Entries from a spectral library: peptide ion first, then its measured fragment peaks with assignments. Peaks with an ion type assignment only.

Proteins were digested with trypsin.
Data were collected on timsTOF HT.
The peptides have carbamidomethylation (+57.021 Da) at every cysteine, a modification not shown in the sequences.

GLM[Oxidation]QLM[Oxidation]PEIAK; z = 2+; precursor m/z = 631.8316
331.234 166 y(3)
514.775 267 y(9)-CH4SO++
546.773 460 y(9)++
557.326 769 y(5)
559.291 234 b(5)
704.365 720 y(6)
706.330 349 b(6)
817.447 568 y(7)
928.476 203 y(8)-NH3
945.503 962 y(8)
1092.555 999 y(9)
Certainty: high

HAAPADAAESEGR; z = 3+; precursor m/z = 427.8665
280.137 81 b(3)
361.185 92 y(3)
448.213 764 y(4)
448.229 224 b(5)
545.238 99 b(6)-H2O
559.246 220 y(5)-H2O
563.255 622 b(6)
577.260 999 y(5)
606.303 128 a(7)
616.281 173 b(7)-H2O
634.298 304 b(7)
648.298 433 y(6)
719.340 102 y(7)
Certainty: high

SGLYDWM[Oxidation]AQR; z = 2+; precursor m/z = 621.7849
374.217 75 y(3)
421.210 96 b(4)
508.243 82 a(5)
521.254 158 y(4)
536.238 61 b(5)
549.752 48 y(8)++
589.784 92 precursor-CH4SO++
613.274 59 precursor-NH3++
643.336 142 y(5)-CH4SO
707.332 594 y(5)
722.317 56 b(6)
758.365 87 y(6)-CH4SO
822.359 999 y(6)
985.420 801 y(7)
1242.561 246 precursor
Certainty: high

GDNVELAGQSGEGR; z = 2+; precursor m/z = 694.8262
269.091 66 b(3)-H2O
287.102 53 b(3)
358.172 106 a(4)
386.163 156 b(4)
418.207 91 y(4)
487.217 63 y(5)-H2O
498.182 171 b(5)-NH3
505.237 99 y(5)
515.209 160 b(5)
611.265 53 b(6)-NH3
628.296 263 b(6)
633.294 191 y(6)
673.293 64 y(7)-NH3
682.301 267 b(7)-NH3
690.319 999 y(7)
699.326 191 b(7)
761.353 480 y(8)
874.439 519 y(9)
1003.481 586 y(10)
Certainty: high